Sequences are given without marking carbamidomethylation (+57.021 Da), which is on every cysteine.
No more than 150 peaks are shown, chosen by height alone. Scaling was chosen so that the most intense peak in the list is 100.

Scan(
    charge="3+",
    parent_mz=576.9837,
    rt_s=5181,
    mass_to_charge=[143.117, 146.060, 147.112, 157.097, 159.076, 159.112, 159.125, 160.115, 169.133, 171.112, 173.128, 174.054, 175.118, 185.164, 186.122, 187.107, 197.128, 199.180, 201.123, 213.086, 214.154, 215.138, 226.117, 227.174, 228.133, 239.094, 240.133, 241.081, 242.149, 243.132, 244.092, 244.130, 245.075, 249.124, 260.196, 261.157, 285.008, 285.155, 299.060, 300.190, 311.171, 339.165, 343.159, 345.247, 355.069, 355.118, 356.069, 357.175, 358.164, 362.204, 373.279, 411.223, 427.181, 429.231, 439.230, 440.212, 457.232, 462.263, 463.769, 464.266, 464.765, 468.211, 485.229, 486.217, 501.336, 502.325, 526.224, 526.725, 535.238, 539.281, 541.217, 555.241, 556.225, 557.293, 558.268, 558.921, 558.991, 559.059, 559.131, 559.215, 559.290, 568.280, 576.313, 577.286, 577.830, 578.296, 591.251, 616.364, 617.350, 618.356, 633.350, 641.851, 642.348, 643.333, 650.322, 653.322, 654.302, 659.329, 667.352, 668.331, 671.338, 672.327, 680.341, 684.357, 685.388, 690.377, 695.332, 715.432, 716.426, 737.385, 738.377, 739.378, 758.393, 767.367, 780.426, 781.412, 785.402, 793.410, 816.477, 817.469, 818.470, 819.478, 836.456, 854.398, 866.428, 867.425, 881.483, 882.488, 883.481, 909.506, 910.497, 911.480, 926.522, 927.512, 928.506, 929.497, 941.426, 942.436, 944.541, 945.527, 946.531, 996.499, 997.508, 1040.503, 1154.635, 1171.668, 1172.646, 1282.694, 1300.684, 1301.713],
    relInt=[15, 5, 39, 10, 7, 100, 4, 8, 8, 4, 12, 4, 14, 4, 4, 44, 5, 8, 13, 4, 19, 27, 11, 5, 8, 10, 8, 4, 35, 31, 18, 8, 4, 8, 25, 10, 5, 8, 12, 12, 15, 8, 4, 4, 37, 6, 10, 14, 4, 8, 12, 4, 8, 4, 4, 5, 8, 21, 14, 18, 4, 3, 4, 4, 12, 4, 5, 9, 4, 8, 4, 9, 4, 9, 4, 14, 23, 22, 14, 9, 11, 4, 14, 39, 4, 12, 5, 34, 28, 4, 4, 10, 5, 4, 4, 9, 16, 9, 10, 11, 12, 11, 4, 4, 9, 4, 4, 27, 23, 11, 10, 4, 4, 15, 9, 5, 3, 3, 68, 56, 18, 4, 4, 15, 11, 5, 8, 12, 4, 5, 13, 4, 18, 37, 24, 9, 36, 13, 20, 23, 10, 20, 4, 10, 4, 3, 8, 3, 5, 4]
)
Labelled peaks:
mz,ion
147.112,y1
260.196,y2
373.279,y3
501.336,y4
616.364,y5
715.432,y6
816.477,y7
945.527,y8
1172.646,y11
187.107,b2
300.190,b3
429.231,b4
557.293,b5
671.338,b7
927.512,y8-H2O
1154.635,y11-H2O
1282.694,y12-H2O
641.851,y12-H2O²⁺
411.223,b4-H2O
539.281,b5-H2O
653.322,b7-H2O
654.302,b7-NH3
996.499,b10-H2O
159.112,a2
228.133,int. GGI
343.159,int. VDQ
357.175,int. DQL
160.115,a2 13C
642.348,y12-H2O²⁺ 13C
946.531,y8 13C
997.508,b10-H2O 13C
Top candidate: SVIEQGGIQ[+0.9840]TVDQLIK [90%] or SVIEQ[+0.9840]GGIQTVDQLIK [5%]
Localization is not certain.
Modified residues: deamidation on Q9
Formula: C75H129N19O27
Theoretical neutral mass: 1727.9305 Da
Order taken from the database: S1-V2

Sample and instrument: Material from Homo sapiens was analysed. Recorded for this sample: strain: NB4; material: cells; medium: RPMI-1640; method: label-free nanoLC-MS/MS, Q Exactive, Top10 HCD. For digestion, trypsin was used. Fragmentation was done with HCD.